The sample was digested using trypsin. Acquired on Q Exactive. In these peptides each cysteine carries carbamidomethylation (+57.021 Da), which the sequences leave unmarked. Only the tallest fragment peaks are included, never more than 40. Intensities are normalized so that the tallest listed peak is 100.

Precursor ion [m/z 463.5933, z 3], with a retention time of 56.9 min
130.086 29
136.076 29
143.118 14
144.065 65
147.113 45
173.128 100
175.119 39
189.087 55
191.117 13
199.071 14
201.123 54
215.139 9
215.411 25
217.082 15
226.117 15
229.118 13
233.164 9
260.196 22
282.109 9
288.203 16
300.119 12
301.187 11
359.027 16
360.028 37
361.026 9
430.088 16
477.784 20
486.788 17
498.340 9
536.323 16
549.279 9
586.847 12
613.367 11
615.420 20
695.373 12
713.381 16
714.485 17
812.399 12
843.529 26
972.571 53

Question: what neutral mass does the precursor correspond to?
It comes to 1387.758 Da, via (m/z − 1.00728) × 3.

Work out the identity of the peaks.
y1 (147.113), y2 (260.196), y5 (615.420), y6 (714.485), y7 (843.529), y8 (972.571), y8(2+) (486.788), y9(2+) (536.323), y10(2+) (586.847), b2 (217.082), y1-NH3 (130.086), y8-H2O(2+) (477.784), b2-H2O (199.071), b3-H2O (300.119), a2 (189.087)

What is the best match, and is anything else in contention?
DTTVEEVNKILK
Match probability: 0.99